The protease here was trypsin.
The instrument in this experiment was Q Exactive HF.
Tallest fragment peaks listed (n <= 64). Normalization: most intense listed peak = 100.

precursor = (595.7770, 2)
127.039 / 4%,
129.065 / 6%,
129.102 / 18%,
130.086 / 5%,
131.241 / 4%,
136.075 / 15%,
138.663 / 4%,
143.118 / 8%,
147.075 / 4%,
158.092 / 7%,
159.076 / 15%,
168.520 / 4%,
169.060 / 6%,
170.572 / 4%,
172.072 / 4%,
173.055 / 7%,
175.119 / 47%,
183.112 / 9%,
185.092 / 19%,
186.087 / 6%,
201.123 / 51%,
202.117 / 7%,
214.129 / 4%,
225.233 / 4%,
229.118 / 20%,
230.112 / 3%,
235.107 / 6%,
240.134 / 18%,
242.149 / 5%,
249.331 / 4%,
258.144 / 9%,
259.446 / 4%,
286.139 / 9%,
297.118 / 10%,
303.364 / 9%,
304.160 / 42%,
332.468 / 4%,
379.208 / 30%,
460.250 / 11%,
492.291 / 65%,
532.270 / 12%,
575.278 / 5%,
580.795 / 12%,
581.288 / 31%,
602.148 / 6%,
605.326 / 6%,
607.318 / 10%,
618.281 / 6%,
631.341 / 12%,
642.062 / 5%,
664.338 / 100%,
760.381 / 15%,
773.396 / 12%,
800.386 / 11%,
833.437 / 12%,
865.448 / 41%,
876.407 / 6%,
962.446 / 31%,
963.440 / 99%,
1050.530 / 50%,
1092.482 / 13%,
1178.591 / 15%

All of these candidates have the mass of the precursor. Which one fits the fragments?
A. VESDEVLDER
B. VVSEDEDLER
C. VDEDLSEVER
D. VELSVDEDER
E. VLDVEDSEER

Option A, VESDEVLDER. How many b and y ions match? 7 for A, 3 for B, 3 for C, 4 for D and 2 for E.

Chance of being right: 99%
Annotated peaks: 201.123 = a2; 175.119 = y1; 304.160 = y2; 962.446 = y8; 229.118 = b2; 760.381 = y6; 532.270 = y4; 631.341 = y5; 158.092 = y1-NH3